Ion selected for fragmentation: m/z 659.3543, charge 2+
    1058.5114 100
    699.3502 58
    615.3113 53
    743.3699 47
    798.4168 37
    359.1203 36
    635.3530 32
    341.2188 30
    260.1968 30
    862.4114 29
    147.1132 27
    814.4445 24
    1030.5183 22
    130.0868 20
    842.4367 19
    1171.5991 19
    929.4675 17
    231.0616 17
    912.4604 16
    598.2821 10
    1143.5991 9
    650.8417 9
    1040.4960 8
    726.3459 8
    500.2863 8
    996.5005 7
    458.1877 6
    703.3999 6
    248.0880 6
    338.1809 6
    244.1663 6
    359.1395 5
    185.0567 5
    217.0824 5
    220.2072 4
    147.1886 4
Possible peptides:
1. RTLEDQVSELK: 0.99
Monoisotopic mass: 1316.6936 Da | Matched intensity: 59% | Bonds covered: 7 of 10 | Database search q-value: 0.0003 | Observed mass: 1316.694 Da | Residues whose order the peaks leave open: R1-E4
Peak annotations: y1-NH3 130.0868, y1 147.1132, int(SE) 217.0824, y2 260.1968, b4 500.2863, b5-NH3 598.2821, b5 615.3113, precursor-NH3 2+ 650.8417, y6 703.3999, b6-NH3 726.3459, b6 743.3699, a7 814.4445, b7 842.4367, b8 929.4675, a9 1030.5183, b9-H2O 1040.4960, b9 1058.5114, y10-H2O 1143.5991, b10 1171.5991

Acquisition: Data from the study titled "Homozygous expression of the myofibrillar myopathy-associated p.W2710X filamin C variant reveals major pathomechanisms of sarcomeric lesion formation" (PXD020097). The sample is from Mus musculus. Conditions of this sample: material: soleus muscle fiber sarcoplasm, laser-microdissected; extract: tryptic digest. For digestion, trypsin was used. Source instrument: Q Exactive.